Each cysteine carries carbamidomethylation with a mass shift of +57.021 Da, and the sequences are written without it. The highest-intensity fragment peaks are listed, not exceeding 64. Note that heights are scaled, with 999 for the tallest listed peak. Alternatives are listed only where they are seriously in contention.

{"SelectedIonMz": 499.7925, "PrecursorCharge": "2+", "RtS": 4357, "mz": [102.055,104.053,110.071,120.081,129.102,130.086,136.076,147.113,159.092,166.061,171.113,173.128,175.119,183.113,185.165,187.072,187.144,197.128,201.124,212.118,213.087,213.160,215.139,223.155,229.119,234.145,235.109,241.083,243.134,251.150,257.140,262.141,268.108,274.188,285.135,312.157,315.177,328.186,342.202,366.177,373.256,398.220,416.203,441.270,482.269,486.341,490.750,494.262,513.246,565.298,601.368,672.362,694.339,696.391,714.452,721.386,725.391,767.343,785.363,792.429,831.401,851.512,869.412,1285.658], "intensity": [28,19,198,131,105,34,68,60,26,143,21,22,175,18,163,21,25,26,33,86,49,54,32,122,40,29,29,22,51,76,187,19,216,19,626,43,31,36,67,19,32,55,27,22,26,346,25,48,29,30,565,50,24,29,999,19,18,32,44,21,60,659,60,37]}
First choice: FHIDLVVR (confidence 0.90); or FHLDIVVR (confidence 0.05)
Elemental formula: C47H75N13O11
Share of listed intensity explained: 69%
Bond coverage: 7 of 7
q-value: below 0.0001
Fragment matches (top candidate): [(110.071, "immonium H"), (120.081, "immonium F"), (175.119, "y1"), (201.124, "int. ID-28"), (223.155, "int. HI-28"), (229.119, "int. ID"), (251.150, "int. HI"), (257.140, "a2"), (274.188, "y2"), (285.135, "b2"), (328.186, "int. DLV"), (342.202, "int. IDL"), (366.177, "int. HID"), (373.256, "y3"), (398.220, "b3"), (441.270, "int. IDLV"), (486.341, "y4"), (513.246, "b4"), (601.368, "y5"), (714.452, "y6"), (851.512, "y7")]
Likely interfering peptide: LVIEVLHEAPYSK (3+), giving y1 147.113, b2 213.160, y2 234.145, y4 494.262, y5 565.298, y6 694.339, y7 831.401

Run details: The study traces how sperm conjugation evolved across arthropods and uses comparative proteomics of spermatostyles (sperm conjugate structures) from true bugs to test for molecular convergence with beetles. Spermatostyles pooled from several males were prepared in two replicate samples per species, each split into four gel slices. The sample: organism: Cuerna striata; material: spermatostyles (pooled from several males); extract: SDS-PAGE gel slice, in-gel tryptic digest; fraction: gel slice 4. enzyme=trypsin. Measurements were performed with Orbitrap Fusion Lumos as the instrument.